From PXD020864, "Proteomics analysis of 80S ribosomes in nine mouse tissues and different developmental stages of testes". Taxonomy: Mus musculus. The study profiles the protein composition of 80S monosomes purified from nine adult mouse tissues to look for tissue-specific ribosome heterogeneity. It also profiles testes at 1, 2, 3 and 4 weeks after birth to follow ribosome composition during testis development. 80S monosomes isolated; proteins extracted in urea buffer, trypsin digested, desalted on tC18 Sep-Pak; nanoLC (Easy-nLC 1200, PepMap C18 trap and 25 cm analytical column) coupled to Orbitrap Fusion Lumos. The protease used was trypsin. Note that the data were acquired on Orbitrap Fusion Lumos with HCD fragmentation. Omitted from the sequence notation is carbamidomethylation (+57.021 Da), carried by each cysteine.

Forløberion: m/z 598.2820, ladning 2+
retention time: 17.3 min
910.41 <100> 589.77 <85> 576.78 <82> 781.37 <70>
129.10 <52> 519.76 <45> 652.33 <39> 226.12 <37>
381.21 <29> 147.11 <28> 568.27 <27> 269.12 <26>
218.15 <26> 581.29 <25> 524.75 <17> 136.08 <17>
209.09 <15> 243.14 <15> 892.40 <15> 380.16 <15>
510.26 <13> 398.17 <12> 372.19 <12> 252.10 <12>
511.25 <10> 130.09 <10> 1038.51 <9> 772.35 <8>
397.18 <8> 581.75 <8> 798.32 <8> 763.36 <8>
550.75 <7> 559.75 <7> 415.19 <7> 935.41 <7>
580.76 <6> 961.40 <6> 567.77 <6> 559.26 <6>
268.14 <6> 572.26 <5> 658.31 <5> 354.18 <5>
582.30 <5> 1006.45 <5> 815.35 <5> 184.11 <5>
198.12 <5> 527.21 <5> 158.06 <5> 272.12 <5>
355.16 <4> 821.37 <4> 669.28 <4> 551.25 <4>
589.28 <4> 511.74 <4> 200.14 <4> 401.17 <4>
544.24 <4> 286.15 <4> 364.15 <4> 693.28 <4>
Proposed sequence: (+43.01)-NKEEAAEYAK
Probability correct: 90%
Modifications: carbamylation on the N-terminus
Bonds covered: 9 of 9
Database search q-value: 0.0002
Species: Mus musculus
Measured neutral mass: 1194.549 Da
Order not fixed by the main ion series: none
Peak annotations:
- y8, 910.41
- parent-17^2, 589.77
- y7, 781.37
- y1-18, 129.10
- y9^2, 519.76
- y6, 652.33
- y3, 381.21
- y1, 147.11
- b2-17, 269.12
- y2, 218.15
- y5, 581.29
- Imm-Y, 136.08
- y8-18, 892.40
- y4, 510.26
- b3-17, 398.17
- y9-17^2, 511.25
- y1-17, 130.09
- y9, 1038.51
- b3-18, 397.18
- b7-17, 798.32
- y7-18, 763.36
- b3, 415.19
- b8-17, 961.40
- b2-18, 268.14
- b7, 815.35
- b4-17, 527.21
- b1, 158.06
- internal EAA, 272.12
- b6-17, 669.28
- parent-18^2, 589.28
- y2-18, 200.14
- internal EEAA, 401.17
- b4, 544.24
- b2, 286.15
- internal AEY, 364.15